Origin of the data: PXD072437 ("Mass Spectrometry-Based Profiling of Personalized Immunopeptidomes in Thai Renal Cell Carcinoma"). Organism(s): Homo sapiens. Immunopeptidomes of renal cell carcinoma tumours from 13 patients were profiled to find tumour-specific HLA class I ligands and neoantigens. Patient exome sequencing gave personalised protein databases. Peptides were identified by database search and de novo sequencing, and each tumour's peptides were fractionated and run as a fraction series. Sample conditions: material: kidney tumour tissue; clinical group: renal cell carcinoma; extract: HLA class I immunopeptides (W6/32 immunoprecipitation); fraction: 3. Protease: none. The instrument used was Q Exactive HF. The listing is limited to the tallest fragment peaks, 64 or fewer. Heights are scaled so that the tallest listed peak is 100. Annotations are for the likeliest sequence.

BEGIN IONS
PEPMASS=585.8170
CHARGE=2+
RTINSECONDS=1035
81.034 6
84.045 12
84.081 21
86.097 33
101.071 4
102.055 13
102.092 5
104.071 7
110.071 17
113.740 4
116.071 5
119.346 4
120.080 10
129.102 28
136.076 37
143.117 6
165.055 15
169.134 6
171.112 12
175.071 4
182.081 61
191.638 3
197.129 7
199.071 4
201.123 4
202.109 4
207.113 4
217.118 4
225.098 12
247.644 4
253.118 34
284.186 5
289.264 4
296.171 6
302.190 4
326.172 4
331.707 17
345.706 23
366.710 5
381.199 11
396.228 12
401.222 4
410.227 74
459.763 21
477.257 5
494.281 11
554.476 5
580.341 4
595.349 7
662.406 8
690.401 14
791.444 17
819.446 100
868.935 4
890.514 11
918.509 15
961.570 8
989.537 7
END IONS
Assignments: 84.045 (immonium E-H2O) | 86.097 (immonium L/I) | 102.055 (immonium E) | 110.071 (immonium H) | 136.076 (immonium Y) | 143.117 (internal VA-CO) | 169.134 (internal PV-CO) | 171.112 (internal VA) | 182.081 (y1+) | 197.129 (internal PV) | 225.098 (b2+) | 253.118 (y2+) | 296.171 (b5++) | 326.172 (internal PVE) | 345.706 (b6++) | 381.199 (b3+) | 401.222 (b7-H2O++) | 410.227 (b7++) | 459.763 (b8++) | 477.257 (b4-NH3+) | 494.281 (b4+) | 662.406 (a6+) | 690.401 (b6+) | 819.446 (b7+) | 890.514 (a8+) | 918.509 (b8+) | 989.537 (b9+)
Leading candidate: SHRLPVEVAY
Probability: 99%
Other possibilities: none
Elemental formula: C53H83N15O15
Theoretical neutral mass: 1169.6193 Da
Mass error: +0.1 ppm
Cleavages seen: 8 of 9
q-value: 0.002
Taxon: Homo sapiens
Stretches of unproven order: S1-H2